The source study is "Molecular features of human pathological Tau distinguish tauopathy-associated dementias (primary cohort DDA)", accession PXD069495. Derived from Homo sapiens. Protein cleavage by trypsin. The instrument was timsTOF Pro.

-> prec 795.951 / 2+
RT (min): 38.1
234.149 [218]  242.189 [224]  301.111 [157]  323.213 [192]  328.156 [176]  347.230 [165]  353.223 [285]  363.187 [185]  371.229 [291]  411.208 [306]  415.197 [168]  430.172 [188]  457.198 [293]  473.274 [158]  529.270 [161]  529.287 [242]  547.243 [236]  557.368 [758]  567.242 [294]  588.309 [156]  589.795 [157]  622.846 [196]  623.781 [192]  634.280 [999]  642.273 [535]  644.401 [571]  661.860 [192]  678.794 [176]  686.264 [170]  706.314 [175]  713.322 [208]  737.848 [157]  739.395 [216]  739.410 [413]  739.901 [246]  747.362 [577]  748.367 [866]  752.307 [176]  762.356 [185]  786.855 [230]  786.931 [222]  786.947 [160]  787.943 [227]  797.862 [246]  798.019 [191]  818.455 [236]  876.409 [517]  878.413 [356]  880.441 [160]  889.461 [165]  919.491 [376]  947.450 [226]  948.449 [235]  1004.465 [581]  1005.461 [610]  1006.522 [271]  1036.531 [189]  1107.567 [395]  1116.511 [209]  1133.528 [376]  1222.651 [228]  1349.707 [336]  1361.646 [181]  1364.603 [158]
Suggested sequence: IKELTSTC[+71.0371]SPIISK, very strong
Molecular formula: C69H123N17O23S
Theoretical neutral mass: 1589.8698 Da
Matched intensity: 26%
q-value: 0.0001
Stretches of unproven order: P10-I11, S13-K14
Assigned peaks:
- y2 +SK, 234.149
- y3 +I, 347.230
- y5 +PI, 557.368
- y6 +S, 644.401
- y7 +C[+71.0371], 818.455
- y8 +T, 919.491
- y9 +S, 1006.522
- y10 +T, 1107.567
- y12 +EL, 1349.707
- y13++ +K, 739.395
- b2 +IK, 242.189
- b3 +E, 371.229
- b3-H2O, 353.223
- precursor-H2O++, 786.931
- y13++ 13C, 739.901